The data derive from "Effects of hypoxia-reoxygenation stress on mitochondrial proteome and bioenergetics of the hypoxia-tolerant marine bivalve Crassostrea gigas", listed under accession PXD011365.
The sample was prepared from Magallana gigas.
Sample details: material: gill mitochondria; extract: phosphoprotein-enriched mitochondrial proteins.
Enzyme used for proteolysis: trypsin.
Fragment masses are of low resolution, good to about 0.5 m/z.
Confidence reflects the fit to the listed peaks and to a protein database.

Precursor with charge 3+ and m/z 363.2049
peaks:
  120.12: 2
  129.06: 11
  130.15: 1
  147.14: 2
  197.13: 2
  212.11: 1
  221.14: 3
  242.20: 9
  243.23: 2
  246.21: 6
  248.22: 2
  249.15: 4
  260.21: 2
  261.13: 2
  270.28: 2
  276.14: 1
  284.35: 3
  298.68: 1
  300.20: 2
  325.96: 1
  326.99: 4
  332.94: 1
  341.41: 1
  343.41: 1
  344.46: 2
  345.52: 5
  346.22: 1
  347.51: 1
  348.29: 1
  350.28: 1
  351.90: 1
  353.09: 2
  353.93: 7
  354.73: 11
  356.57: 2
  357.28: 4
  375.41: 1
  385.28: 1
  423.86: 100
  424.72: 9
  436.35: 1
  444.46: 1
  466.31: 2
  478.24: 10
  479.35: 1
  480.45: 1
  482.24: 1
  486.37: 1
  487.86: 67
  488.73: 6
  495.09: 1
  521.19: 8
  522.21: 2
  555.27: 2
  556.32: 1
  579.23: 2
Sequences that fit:
1. IKPPMC[Carbamidomethyl]ITK [0.99]
Mods: carbamidomethylation on C6; Formula: C48H86N12O12S2; Share of listed intensity explained: 62%; Measured neutral mass: 1086.593 Da; Residues whose order the peaks leave open: P3-M5, C6-I7, T8-K9
Assigned peaks: y1-H2O at 129.06, b2 at 242.20, y2 at 248.22, b5^2 at 284.35, y7^2 at 423.86, y8^2 at 487.86, y4 at 521.19, y4 iso1 at 522.21